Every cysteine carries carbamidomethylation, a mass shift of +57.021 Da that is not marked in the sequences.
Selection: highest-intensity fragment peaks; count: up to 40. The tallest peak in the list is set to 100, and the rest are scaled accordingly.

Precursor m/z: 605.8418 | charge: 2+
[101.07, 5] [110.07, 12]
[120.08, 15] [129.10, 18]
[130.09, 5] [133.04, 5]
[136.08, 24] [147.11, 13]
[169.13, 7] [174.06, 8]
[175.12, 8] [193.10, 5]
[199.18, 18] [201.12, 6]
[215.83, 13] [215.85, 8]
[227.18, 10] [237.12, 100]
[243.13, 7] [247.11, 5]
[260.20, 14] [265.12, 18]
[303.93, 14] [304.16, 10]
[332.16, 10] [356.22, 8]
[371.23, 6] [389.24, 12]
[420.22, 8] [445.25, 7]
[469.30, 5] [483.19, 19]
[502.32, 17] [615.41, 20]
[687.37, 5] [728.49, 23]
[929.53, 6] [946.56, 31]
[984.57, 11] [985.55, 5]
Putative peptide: TYW(diox)IIIELK, probability 90%
PTMs: dioxidation on W3; Molecular formula: C59H91N11O16; Mass error: +3.7 ppm; Intensity explained: 75%; Protein: Epithelial cell adhesion molecule (Epcam, Q99JW5); Position in protein: 141-149; Order not fixed by the main ion series: T1-Y2
Annotated peaks: 237.12 = a2, 946.56 = y7, 136.08 = Y immonium, 728.49 = y6, 615.41 = y5, 483.19 = b3, 265.12 = b2, 199.18 = int II-CO, 129.10 = y1-H2O, 502.32 = y4, 260.20 = y2, 147.11 = y1, 389.24 = y3, 227.18 = int II, 332.16 = int W(diox)I, 304.16 = int W(diox)I-CO, 356.22 = int IIE, 243.13 = int IE, 445.25 = int W(diox)II, 371.23 = y3-H2O, 929.53 = y7-NH3, 247.11 = b2-H2O, 130.09 = y1-NH3, 469.30 = int IIIE

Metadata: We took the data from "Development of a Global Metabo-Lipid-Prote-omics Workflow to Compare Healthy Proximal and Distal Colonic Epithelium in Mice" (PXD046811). Sample organism: Mus musculus. Sample details: genotype: wild type; health: healthy. Proteins were digested with trypsin. Instrument used: Q Exactive HF-X. Fragmentation used: HCD.